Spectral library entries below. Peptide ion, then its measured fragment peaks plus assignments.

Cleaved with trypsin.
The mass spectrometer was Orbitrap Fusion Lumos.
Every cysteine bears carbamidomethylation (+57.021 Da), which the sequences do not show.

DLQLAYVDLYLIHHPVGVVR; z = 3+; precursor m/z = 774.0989
157.1337 12 LA-CO internal
171.0764 12
171.1131 11
175.1189 28 y1
185.1287 13 LA internal
197.1288 10 PV internal
201.1233 98 a2
215.1390 13
229.1187 69 b2
242.1501 14 LQ internal
243.1343 19
249.1237 29
277.1190 15
277.1547 13 LY internal
300.1561 18
314.1717 11
318.1814 13
341.1465 12
350.1460 18
357.1774 31 b3
358.1636 25
362.1725 19
372.1913 13
378.1437 49
392.1846 13 DLY internal
429.1983 15
451.2295 16
487.2494 96
507.1866 22
521.2304 14
528.2682 13
591.3608 20
600.3307 16
620.3022 16
626.3993 100 y6
675.3495 11
687.3649 28
691.3347 11
704.4498 11
763.4587 83 y7
764.8866 11
778.3655 20
800.4495 21 y14-NH3++
851.5108 15
879.4168 24
900.5194 98 y8
929.4905 24
949.4442 11
953.5654 29
1007.4767 69
1013.6016 50 y9
1039.5898 21
1040.5963 73
1126.6819 43 y10
1162.5115 13
1168.6172 11
1169.6415 56
1289.7455 18 y11
1402.8247 21 y12
1517.8480 19 y13
1517.8726 24
1617.9058 14
1779.9843 13 y15
1851.0204 31 y16
Certainty: very high

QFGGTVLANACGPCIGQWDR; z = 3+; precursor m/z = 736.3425
159.0916 3 Imm-W
175.1189 19 y1
185.1285 3 LA internal
186.0876 12 AN internal
198.0872 5
230.0959 4 PC-CO internal
231.1129 9
248.1391 6 a2
257.1242 5 ANA internal
258.0909 8 PC internal
259.1069 4 b2-NH3
290.1461 7 y2
299.1719 5 LAN internal
315.1125 12 CGP internal
315.1761 4
316.1273 3 b3-NH3
345.1563 5
370.2074 3 LANA internal
373.1520 3 b4-NH3
428.1959 5 GPCI internal
444.2249 6
455.2039 4
456.1881 22
459.2001 5 y3-NH3
473.2145 5 b5-H2O
474.1992 12 b5-NH3
476.2260 16 y3
491.2256 3 b5
527.2599 8
554.2720 4
555.2574 20
572.2825 15 b6-H2O
573.2736 12
590.2937 15 b6
604.2867 8 y4
644.2797 6 y5-NH3
661.3053 92 y5
668.3385 3
685.3668 12 b7-H2O
686.3552 10 b7-NH3
703.3777 14 b7
756.4030 8 b8-H2O
757.3886 7 b8-NH3
774.3934 46 y6
774.4143 4 b8
857.3591 3
870.4448 6 b9-H2O
924.4564 3
934.4210 33 y7
941.4795 9 b10-H2O
942.4678 7 b10-NH3
1014.4502 4 y8-NH3
1031.4722 90 y8
1049.4890 7
1071.4695 6 y9-NH3
1088.4879 100 y9
1148.5559 3
1231.5028 4 y10-NH3
1248.5231 59 y10
1319.5599 16 y11
1433.6079 9
1471.7201 4
1472.7231 4
1504.6371 3 y13
Certainty: very high